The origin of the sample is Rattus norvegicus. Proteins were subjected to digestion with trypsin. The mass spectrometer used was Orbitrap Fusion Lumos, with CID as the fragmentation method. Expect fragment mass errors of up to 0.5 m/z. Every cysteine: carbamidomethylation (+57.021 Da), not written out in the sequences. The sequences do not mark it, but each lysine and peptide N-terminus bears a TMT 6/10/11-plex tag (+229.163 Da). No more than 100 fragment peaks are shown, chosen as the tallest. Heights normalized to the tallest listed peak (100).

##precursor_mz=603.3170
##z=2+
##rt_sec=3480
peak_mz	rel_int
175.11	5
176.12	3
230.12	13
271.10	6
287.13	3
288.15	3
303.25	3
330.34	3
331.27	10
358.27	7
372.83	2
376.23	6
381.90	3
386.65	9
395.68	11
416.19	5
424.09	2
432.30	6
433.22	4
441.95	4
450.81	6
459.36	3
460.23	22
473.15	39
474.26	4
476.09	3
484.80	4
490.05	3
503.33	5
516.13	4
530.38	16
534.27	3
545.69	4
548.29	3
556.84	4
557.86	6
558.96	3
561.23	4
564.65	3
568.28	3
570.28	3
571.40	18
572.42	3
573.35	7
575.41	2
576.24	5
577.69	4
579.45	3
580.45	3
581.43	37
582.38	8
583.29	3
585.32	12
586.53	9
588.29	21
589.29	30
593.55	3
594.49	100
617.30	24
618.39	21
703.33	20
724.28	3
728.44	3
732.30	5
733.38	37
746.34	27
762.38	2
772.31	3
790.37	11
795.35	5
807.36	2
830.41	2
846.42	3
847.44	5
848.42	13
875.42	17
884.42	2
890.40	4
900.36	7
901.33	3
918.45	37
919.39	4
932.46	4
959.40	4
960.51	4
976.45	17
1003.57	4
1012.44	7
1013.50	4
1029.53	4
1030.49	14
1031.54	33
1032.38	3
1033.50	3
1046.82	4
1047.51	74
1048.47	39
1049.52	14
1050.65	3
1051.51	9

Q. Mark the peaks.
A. 175.11 = y1+, 288.15 = y2+, 303.25 = a1+, 331.27 = b1+, 416.19 = y3+, 432.30 = a2+, 460.23 = b2+, 503.33 = y4+, 561.23 = a3+, 571.40 = b3-H2O+, 572.42 = b3-H2O+ 13C, 589.29 = b3+, 594.49 = parent-H2O++, 617.30 = y5+, 703.33 = b4+, 728.44 = y6-H2O+, 746.34 = y6+, 762.38 = a5+, 772.31 = b5-H2O+, 790.37 = b5+, 875.42 = y7+, 900.36 = b6-H2O+, 918.45 = b6+, 919.39 = b6+ 13C, 1031.54 = b7+, 1032.38 = b7+ 13C

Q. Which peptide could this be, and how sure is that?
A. TEENSQLR (secure)

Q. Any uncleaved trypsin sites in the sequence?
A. The peptide contains none.